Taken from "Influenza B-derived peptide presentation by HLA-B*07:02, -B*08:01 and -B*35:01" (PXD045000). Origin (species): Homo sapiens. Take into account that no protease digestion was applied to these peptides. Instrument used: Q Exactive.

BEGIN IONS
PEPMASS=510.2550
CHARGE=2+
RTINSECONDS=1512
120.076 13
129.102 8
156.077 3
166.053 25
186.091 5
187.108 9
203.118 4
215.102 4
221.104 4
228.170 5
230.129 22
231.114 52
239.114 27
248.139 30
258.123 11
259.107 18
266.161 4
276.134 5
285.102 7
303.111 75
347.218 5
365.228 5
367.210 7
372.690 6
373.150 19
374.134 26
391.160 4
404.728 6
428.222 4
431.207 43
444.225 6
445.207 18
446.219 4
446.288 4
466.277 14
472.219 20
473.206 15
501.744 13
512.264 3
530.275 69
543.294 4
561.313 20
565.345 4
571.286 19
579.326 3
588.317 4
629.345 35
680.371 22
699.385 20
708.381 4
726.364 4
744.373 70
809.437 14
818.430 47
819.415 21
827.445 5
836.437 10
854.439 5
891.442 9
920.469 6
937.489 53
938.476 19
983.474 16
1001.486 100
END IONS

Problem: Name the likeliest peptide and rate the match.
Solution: QFDVVKHM(ox)
Assignment confidence: 99%

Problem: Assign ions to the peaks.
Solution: 166.053 y_1, 187.108 internal DV-CO, 215.102 internal DV, 228.170 internal VK, 239.114 y_2-CH4SO, 248.139 a_2, 258.123 b_2-H2O, 259.107 b_2-NH3, 266.161 internal KH, 276.134 b_2, 285.102 y_2-H2O, 303.111 y_2, 365.228 internal VKH, 367.210 y_3-CH4SO, 372.690 y_6(2+), 373.150 b_3-H2O, 374.134 b_3-NH3, 391.160 b_3, 431.207 y_3, 446.219 y_7(2+), 466.277 y_4-CH4SO, 472.219 b_4-H2O, 473.206 b_4-NH3, 501.744 parent-NH3(2+), 512.264 y_4-H2O, 530.275 y_4, 565.345 y_5-CH4SO, 571.286 b_5-H2O, 629.345 y_5, 680.371 y_6-CH4SO, 699.385 b_6-H2O, 726.364 y_6-H2O, 744.373 y_6, 827.445 y_7-CH4SO, 836.437 b_7-H2O, 891.442 y_7

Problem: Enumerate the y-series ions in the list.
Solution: y1, y2, y3, y4, y5, y6 and y7.

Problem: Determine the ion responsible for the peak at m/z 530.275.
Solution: That peak, m/z 530.275, is y_4: the last 4 residues (VKHM), charge 1+.